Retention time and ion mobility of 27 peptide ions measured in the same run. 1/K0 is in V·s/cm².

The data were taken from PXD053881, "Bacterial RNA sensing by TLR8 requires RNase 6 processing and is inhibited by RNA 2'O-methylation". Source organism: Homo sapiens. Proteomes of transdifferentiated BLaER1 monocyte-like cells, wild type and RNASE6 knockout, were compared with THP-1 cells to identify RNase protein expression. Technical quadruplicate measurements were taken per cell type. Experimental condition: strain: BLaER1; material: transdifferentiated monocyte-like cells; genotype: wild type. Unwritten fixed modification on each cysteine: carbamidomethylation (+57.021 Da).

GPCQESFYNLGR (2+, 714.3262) RT 45.1 min; 1/K0 = 0.943
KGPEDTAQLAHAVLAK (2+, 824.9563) RT 39.3 min; 1/K0 = 1.115
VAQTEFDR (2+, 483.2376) RT 11.8 min; 1/K0 = 0.805
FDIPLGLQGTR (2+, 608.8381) RT 71.2 min; 1/K0 = 0.901
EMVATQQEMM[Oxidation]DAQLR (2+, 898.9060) RT 41.9 min; 1/K0 = 1.086
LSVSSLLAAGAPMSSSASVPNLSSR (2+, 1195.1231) RT 83.5 min; 1/K0 = 1.262
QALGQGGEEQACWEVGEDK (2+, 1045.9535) RT 43.5 min; 1/K0 = 1.131
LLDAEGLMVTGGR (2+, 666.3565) RT 63.7 min; 1/K0 = 0.954
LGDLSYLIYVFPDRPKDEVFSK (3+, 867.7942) RT 84.9 min; 1/K0 = 0.994
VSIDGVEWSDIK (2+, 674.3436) RT 68.4 min; 1/K0 = 0.961
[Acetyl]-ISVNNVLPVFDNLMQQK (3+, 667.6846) RT 94.8 min; 1/K0 = 0.909
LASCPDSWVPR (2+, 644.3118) RT 48.5 min; 1/K0 = 0.928
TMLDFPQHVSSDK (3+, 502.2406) RT 41.6 min; 1/K0 = 0.799
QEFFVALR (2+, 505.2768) RT 61.6 min; 1/K0 = 0.857
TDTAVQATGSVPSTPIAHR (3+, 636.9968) RT 32.6 min; 1/K0 = 0.906
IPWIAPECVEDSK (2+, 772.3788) RT 65.0 min; 1/K0 = 1.020
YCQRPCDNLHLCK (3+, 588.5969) RT 18.8 min; 1/K0 = 0.831
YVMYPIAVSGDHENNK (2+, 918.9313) RT 43.1 min; 1/K0 = 1.189
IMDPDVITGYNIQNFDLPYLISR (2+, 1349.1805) RT 92.2 min; 1/K0 = 1.340
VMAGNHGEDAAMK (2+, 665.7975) RT 7.4 min; 1/K0 = 0.956
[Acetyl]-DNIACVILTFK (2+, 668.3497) RT 87.7 min; 1/K0 = 0.956
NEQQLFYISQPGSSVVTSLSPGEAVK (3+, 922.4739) RT 80.8 min; 1/K0 = 0.985
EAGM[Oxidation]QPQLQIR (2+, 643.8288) RT 26.9 min; 1/K0 = 0.924
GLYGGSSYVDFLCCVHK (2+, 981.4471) RT 71.9 min; 1/K0 = 1.237
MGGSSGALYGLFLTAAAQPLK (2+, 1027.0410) RT 88.7 min; 1/K0 = 1.214
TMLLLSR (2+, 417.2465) RT 44.8 min; 1/K0 = 0.772
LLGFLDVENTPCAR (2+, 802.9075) RT 76.0 min; 1/K0 = 1.027